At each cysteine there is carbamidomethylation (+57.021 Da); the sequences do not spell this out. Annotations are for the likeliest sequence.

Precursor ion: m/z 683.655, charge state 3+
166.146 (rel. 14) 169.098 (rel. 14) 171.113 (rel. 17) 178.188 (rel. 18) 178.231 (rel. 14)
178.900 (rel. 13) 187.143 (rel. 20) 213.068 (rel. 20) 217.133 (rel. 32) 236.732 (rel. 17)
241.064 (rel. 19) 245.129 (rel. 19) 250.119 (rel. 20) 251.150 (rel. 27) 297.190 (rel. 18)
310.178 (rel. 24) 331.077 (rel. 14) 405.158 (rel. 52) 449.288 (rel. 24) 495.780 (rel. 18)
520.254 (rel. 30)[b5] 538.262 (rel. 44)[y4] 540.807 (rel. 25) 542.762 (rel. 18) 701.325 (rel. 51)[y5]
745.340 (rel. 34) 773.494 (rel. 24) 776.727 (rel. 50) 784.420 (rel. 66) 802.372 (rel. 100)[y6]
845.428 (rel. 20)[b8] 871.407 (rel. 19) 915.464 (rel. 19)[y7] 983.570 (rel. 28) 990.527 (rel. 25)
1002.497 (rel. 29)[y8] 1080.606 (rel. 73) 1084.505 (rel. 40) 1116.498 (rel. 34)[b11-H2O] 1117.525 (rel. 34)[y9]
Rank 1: VPAHDPDISDSLTYSFER (fairly confident, 90%)
Modifications: none
Calculated monoisotopic mass: 2047.9487 Da
Protein match: Cadherin EGF LAG seven-pass G-type receptor 2 (CELSR2, Q9HCU4)
Organism: Homo sapiens
Stretches of unproven order: V1-D5, P6-I8, S15-R18

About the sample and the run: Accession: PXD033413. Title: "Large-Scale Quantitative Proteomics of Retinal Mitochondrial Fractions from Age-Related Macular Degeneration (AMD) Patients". This sample is of Homo sapiens origin. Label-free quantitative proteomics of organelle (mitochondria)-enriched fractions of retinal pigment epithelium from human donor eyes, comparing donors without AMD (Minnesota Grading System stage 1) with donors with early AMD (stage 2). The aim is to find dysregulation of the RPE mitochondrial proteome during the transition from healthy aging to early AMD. Experimental condition: material: retinal pigment epithelium, organelle-enriched fraction; clinical group: early AMD (Minnesota Grading System stage 2). Protease used: trypsin. Instrument = Orbitrap Fusion Lumos.